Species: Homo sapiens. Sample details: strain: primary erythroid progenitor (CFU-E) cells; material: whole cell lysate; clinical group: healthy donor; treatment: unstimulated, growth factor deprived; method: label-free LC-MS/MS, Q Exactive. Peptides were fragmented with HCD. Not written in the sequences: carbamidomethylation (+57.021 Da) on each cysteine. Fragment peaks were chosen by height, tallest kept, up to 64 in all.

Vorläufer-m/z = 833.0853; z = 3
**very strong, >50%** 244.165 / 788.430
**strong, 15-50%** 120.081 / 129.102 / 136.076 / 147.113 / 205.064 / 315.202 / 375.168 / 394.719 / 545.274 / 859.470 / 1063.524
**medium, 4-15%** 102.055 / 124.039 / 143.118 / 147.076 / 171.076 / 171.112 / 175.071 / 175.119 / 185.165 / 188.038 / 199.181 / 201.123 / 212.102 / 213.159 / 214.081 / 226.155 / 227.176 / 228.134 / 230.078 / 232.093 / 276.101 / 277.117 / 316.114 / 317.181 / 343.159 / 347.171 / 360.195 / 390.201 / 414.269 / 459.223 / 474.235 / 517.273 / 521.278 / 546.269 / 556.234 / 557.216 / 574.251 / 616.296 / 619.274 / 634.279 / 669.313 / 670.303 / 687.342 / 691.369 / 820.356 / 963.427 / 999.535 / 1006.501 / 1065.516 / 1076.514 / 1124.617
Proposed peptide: SSGLNDLFELSTGIGM[Oxidation]APGGYVAPK
P(correct): 0.99
Alternative assignments: none found
Modifications: oxidation on M16; Calculated mass: 2496.2206 Da; Explained intensity: 77%; Bond coverage: 14 of 24; From protein: AP-2 complex subunit beta (AP2B1, P63010); Position in protein: 687-711; Organism: Homo sapiens; Order not shown by the fragments: L4-N5, L7-L10, S11-I14, G19-Y21
Interpreted peaks: 102.055 (imm. E) | 120.081 (imm. F) | 129.102 (y1-H2O) | 136.076 (imm. Y) | 143.118 (int GL-CO) | 147.076 (a2) | 147.113 (y1) | 171.112 (int GL) | 175.071 (b2) | 201.123 (int LS) | 205.064 (int GM[Oxidation]) | 212.102 (int PGG) | 214.081 (b3-H2O) | 226.155 (y2-H2O) | 228.134 (int LN) | 230.078 (int ND) | 232.093 (b3) | 244.165 (y2) | 276.101 (int GM[Oxidation]A) | 277.117 (int FE) | 315.202 (y3) | 343.159 (int LND) | 375.168 (int GIGM[Oxidation]) | 390.201 (int LFE) | 394.719 (y8(2+)) | 414.269 (y4) | 459.223 (b5) | 474.235 (int PGGYV) | 545.274 (int PGGYVA) | 556.234 (b6-H2O) | 557.216 (b6-NH3) | 574.251 (b6) | 669.313 (b7-H2O) | 670.303 (b7-NH3) | 691.369 (y7) | 788.430 (y8) | 859.470 (y9) | 1006.501 (y10) | 1063.524 (y11) | 1076.514 (b10)